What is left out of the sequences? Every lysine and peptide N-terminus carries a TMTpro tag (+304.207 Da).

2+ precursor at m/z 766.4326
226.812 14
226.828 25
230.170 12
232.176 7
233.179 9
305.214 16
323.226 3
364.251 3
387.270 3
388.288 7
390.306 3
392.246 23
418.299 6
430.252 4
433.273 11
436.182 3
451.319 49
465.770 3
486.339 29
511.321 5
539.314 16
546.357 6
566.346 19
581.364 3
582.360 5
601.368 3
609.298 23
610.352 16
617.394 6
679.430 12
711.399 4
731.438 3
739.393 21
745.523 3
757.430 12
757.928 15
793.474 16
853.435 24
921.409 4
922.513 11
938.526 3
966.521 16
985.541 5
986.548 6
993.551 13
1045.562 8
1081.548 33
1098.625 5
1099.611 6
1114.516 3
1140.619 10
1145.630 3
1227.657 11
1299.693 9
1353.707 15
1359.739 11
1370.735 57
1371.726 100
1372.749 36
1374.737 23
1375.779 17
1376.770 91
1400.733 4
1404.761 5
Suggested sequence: SFAENLDK (confidence 0.99)
Monoisotopic mass: 1530.8539 Da; Precursor mass error: -2.1 ppm; Matched intensity: 36%; Bonds covered: 7 of 7; Source protein: Protein-glutamate methylesterase/protein-glutamine glutaminase (cheB, P62635); Protein positions: 205-212; Observed mass: 1530.851 Da; Order taken from the database: none
Peaks accounted for: 451.319: y1; 1081.548: b7; 853.435: b5; 392.246: b1; 739.393: b4; 566.346: y2; 305.214: cleaved tag; 539.314: b2; 966.521: b6; 610.352: b3; 793.474: y4; 757.928: precursor-18^2 13C; 993.551: y6; 757.430: precursor-18^2; 679.430: y3; 922.513: y5; 1140.619: y7; 582.360: a3; 511.321: a2; 711.399: a4; 938.526: a6; 364.251: a1
Likely also present: QLANQADVLVR (2+), giving 387.270: y3; 486.339: y4; 546.357: b2; 601.368: y5; 617.394: b3; 731.438: b4; 985.541: y9; 1045.562: b7; 1098.625: y10

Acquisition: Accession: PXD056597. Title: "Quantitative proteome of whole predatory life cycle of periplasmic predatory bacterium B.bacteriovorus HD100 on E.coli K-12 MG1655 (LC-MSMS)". The analysed material came from Bdellovibrio bacteriovorus HD100. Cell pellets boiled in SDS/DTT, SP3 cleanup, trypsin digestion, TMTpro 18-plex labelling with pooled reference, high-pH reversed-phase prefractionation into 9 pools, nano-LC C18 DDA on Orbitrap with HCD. Recorded for this sample: strain: HD100 and K-12 MG1655; material: cell pellet; genotype: wild type; medium: Ca/HEPES buffer. For digestion, trypsin was used. The experiment used Orbitrap Fusion Lumos as its mass spectrometer.